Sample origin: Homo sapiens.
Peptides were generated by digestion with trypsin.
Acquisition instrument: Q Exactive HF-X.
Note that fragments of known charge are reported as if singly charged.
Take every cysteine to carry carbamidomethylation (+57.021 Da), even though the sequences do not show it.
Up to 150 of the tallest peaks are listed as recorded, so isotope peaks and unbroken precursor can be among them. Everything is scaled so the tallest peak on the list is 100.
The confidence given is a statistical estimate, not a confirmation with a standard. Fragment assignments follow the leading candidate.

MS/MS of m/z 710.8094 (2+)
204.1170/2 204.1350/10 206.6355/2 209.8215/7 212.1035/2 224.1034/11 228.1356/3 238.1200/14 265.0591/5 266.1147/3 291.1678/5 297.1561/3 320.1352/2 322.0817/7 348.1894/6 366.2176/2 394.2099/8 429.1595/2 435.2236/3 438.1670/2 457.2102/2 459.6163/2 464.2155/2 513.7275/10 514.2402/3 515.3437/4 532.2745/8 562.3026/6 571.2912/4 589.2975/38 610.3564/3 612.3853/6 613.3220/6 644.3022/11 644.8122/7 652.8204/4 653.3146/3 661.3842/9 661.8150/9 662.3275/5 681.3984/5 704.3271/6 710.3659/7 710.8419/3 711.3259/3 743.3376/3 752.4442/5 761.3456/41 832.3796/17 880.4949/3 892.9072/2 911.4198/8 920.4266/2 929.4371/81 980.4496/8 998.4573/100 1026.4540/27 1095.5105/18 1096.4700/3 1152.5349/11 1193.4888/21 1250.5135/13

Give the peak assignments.
* 204.1350 = y2
* 291.1678 = y3
* 348.1894 = y4
* 435.2236 = y5
* 532.2745 = y6
* 589.2975 = y7
* 704.3271 = y8
* 761.3456 = y9
* 832.3796 = y10
* 929.4371 = y11
* 1193.4888 = y13
* 1250.5135 = y14
* 228.1356 = b3
* 571.2912 = y7-H2O
* 743.3376 = y9-H2O
* 911.4198 = y11-H2O
* 998.4573 = y12-H3PO4
* 1095.5105 = y13-H3PO4
* 1152.5349 = y14-H3PO4
* 394.2099 = b5-H3PO4
* 562.3026 = b7-H3PO4
* 265.0591 = int. PS[+79.9663]
* 322.0817 = int. GPS[+79.9663]

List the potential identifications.
GLGPS[+79.9663]PAGDGPSGSGK
Certainty: confident